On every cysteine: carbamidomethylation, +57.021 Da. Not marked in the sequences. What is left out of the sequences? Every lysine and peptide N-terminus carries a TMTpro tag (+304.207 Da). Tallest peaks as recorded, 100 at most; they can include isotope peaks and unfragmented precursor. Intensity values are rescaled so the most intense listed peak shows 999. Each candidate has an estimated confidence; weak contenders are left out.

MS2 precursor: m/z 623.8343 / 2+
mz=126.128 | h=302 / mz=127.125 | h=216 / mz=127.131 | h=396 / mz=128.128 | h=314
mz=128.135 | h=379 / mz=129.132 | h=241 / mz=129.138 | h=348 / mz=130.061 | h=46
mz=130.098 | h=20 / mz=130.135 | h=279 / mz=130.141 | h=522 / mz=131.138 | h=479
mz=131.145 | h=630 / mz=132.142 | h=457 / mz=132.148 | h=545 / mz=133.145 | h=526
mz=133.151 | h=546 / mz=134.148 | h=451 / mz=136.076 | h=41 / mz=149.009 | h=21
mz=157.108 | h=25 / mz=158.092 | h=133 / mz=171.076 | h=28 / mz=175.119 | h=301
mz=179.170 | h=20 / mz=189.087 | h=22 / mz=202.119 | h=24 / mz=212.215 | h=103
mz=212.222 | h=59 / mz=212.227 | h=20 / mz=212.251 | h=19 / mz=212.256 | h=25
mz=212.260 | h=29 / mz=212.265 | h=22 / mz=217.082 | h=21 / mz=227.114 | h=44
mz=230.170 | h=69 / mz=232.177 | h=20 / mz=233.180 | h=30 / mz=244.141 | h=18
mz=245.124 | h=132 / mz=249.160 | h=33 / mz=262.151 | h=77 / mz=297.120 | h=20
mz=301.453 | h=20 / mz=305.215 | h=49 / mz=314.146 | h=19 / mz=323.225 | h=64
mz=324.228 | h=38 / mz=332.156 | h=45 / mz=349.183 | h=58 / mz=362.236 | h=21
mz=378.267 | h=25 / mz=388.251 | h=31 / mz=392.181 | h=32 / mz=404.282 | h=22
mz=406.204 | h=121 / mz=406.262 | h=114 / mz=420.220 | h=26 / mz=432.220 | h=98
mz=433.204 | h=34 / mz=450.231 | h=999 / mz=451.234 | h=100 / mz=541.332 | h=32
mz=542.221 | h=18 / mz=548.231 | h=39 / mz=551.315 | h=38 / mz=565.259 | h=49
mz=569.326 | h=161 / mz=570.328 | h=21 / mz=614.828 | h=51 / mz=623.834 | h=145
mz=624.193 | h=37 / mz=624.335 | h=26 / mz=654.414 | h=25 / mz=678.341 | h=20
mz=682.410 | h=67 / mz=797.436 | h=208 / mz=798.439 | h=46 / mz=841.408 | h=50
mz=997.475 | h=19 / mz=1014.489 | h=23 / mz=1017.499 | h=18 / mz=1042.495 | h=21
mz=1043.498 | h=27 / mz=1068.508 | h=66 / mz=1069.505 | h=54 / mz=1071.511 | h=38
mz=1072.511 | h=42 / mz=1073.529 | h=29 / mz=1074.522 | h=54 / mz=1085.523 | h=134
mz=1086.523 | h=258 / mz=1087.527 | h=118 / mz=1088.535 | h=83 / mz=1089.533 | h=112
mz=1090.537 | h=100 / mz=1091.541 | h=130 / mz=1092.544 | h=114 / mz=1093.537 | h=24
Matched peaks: 450.231 y4, 131.145 tag reporter, 133.151 tag reporter, 132.148 tag reporter, 133.145 tag reporter, 130.141 tag reporter, 131.138 tag reporter, 132.142 tag reporter, 134.148 tag reporter, 127.131 tag reporter, 128.135 tag reporter, 129.138 tag reporter, 128.128 tag reporter, 126.128 tag reporter, 175.119 y1, 130.135 tag reporter, 129.132 tag reporter, 127.125 tag reporter, 797.436 b4, 569.326 b2, 623.834 precursor++, 158.092 y1-NH3, 245.124 y2-NH3, 406.262 b1, 451.234 y4 iso1, 432.220 y4-H2O, 262.151 y2, 682.410 b3, 349.183 y3, 614.828 precursor-H2O++, 841.408 y7, 305.215 cleaved tag, 565.259 y5, 798.439 b4 iso1, 332.156 y3-NH3, 136.076 immonium Y, 548.231 y5-NH3, 551.315 b2-H2O, 433.204 y4-NH3, 392.181 int(YLD), 541.332 a2, 171.076 int(TS-H2O), 624.335 precursor++ iso1, 157.108 y1-H2O, 654.414 a3, 378.267 a1, 189.087 int(TS), 217.082 int(DT), 570.328 b2 iso1, 678.341 y6, 244.141 y2-H2O
What it could be:
* TYLDTSSR (0.99)
Modifications: only the fixed ones
Calculated monoisotopic mass: 1245.6526 Da
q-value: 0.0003
From protein: Dedicator of cytokinesis protein 2 (Dock2, Q8C3J5)
Protein's organism: Mus musculus
Observed mass: 1245.654 Da

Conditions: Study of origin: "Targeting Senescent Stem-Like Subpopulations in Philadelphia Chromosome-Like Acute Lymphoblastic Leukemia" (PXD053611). Sample organism: Mus musculus. Sample conditions: run type: fraction series; material: leukemia cells from xenograft; health: CRLF2-rearranged Ph-like B-cell acute lymphoblastic leukemia; treatment: ruxolitinib in vivo; extract: TiO2 phosphopeptide enrichment; mixed channels: ruxolitinib 0, 3, 7, 28, 56 days in two xenograft models; fraction: 20. The digest was prepared with trypsin. Spectra were acquired by HCD fragmentation; the instrument was Q Exactive HF.